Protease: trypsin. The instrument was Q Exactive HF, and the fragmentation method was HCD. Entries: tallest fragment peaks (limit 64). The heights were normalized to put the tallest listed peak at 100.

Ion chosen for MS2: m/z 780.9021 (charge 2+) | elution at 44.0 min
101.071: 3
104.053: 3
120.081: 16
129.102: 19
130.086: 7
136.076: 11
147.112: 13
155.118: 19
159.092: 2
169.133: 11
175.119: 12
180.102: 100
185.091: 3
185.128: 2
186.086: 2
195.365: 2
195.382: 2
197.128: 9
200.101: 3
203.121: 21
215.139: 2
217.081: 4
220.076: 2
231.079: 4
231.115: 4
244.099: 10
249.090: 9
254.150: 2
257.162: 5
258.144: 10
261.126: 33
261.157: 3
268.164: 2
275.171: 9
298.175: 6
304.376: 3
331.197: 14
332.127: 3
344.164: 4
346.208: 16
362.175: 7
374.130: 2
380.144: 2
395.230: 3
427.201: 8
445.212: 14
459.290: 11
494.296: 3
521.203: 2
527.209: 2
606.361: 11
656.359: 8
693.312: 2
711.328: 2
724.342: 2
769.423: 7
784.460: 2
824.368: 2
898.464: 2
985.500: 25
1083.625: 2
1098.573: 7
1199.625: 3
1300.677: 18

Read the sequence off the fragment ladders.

Neutral mass 1559.790 Da (precursor m/z 780.9021, 2+).

With water plus a proton (19.018) as the starting point, the y ladder from the C-terminus reads:
y1 147.112: +128.094 = K
y2 275.171: +128.059 = Q
y3 346.208: +71.037 = A
y4 459.290: +113.082 = L/I
y5 606.361: +147.071 = F
y6 769.423: +163.062 = Y
y7 898.464: +129.041 = E
y8 985.500: +87.036 = S
y9 1098.573: +113.073 = L/I
y10 1199.625: +101.052 = T
y11 1300.677: +101.052 = T
Subtract the last y ion from the whole peptide (MH+): 260.12 = maybe L/I + M(+15.99), or P + Y; order not shown

b series, N-terminal end first, starting from the mass of a proton (1.007):
b2 261.126: +260.119 = maybe L/I + M(+15.99), or P + Y; order not shown
b3 362.175: +101.049 = T

From these steps alone: {260.119}TTLSEYFLAQK. Each L may be isoleucine.

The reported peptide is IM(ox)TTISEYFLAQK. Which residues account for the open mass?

IM(ox) weighs 260.119, for the gap of 260.119.
Its calculated mass is 1559.791 Da, and the precursor gives 1559.790.

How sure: firm
Assignments: 261.126 b2; 985.500 y8; 129.102 y1-H2O; 1300.677 y11; 346.208 y3; 120.081 immonium F; 445.212 b4-H2O; 147.112 y1; 459.290 y4; 606.361 y5; 136.076 immonium Y; 258.144 y2-NH3; 275.171 y2; 197.128 b2-CH4SO; 249.090 internal-M(ox)T; 130.086 y1-NH3; 1098.573 y9; 362.175 b3; 769.423 y6; 298.175 b3-CH4SO; 257.162 y2-H2O; 231.079 internal-M(ox)T-H2O; 344.164 b3-H2O; 217.081 internal-SE; 104.053 immonium M; 200.101 internal-AQ; 101.071 immonium Q; 261.157 internal-FL; 1199.625 y10; 380.144 internal-SEY; 185.128 internal-LA; 898.464 y7; 527.209 internal-SEYF; 215.139 internal-TI